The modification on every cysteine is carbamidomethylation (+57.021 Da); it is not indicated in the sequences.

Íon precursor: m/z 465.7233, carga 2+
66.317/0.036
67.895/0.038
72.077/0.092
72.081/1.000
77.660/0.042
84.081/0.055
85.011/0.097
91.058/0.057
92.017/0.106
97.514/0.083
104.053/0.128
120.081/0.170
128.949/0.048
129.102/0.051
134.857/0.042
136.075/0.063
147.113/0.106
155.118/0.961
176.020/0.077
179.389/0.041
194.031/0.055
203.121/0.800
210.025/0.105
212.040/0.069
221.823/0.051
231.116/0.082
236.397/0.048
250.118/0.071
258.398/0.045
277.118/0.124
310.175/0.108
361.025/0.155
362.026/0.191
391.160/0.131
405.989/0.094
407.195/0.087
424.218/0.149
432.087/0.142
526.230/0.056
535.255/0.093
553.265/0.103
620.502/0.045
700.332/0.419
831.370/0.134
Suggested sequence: VMFENYK, 99%
Molecular formula: C43H63N9O12S; Theoretical neutral mass: 929.4317 Da; Precursor error: +0.4 ppm; Matched intensity: 57%; Bond coverage: 6 of 6; Residues the ladder does not order: none
Interpreted peaks:
mz,ion
72.081,immonium V
84.081,immonium K-NH3
104.053,immonium M
120.081,immonium F
129.102,y1-H2O
136.075,immonium Y
147.113,y1
203.121,a2
231.116,b2
277.118,internal FE
310.175,y2
391.160,internal FEN
407.195,y3-NH3
424.218,y3
535.255,y4-H2O
553.265,y4
700.332,y5
831.370,y6

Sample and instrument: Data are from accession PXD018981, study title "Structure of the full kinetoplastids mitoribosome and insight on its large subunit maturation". The study's record names Leishmania tarentolae and Trypanosoma cruzi cruzi. Proteolysis: trypsin. Acquisition instrument: Q Exactive.